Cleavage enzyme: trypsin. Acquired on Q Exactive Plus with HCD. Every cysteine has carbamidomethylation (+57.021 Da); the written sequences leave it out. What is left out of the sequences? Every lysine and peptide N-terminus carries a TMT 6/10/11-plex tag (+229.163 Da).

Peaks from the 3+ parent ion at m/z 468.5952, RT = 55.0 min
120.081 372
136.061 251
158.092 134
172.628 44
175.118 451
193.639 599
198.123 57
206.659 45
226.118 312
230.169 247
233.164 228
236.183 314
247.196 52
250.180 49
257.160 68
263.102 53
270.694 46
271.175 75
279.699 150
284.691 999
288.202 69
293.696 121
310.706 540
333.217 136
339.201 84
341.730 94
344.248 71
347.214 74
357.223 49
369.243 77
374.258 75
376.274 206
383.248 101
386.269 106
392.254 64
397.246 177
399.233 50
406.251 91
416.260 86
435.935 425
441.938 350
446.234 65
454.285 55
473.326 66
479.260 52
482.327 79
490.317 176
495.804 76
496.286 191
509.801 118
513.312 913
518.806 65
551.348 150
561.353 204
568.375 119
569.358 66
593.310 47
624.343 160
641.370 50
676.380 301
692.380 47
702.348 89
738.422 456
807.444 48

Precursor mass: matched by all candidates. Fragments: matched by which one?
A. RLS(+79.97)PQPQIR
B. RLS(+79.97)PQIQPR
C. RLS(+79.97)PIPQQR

Final answer: A, RLS(+79.97)PQPQIR.

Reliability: 0.99
Marked peaks:
| m/z | ion |
|---|---|
| 158.092 | y_1-NH3 |
| 175.118 | y_1 |
| 193.639 | b_1 2+ |
| 198.123 | internal-PQ-CO |
| 226.118 | internal-PQ |
| 230.169 | intact tag |
| 250.180 | b_2 2+ |
| 257.160 | y_4 2+ |
| 271.175 | y_2-NH3 |
| 284.691 | b_3-H3PO4 2+ |
| 288.202 | y_2 |
| 333.217 | b_4-H3PO4 2+ |
| 339.201 | internal-PQI |
| 386.269 | b_1 |
| 397.246 | b_5-H3PO4 2+ |
| 399.233 | y_3-NH3 |
| 416.260 | y_3 |
| 435.935 | p-H3PO4 3+ |
| 446.234 | b_5 2+ |
| 482.327 | b_2-NH3 |
| 496.286 | y_4-NH3 |
| 509.801 | b_7-H3PO4 2+ |
| 513.312 | y_4 |
| 568.375 | b_3-H3PO4 |
| 624.343 | y_5-NH3 |
| 641.370 | y_5 |
| 738.422 | y_6 |
| 807.444 | y_7-H3PO4 |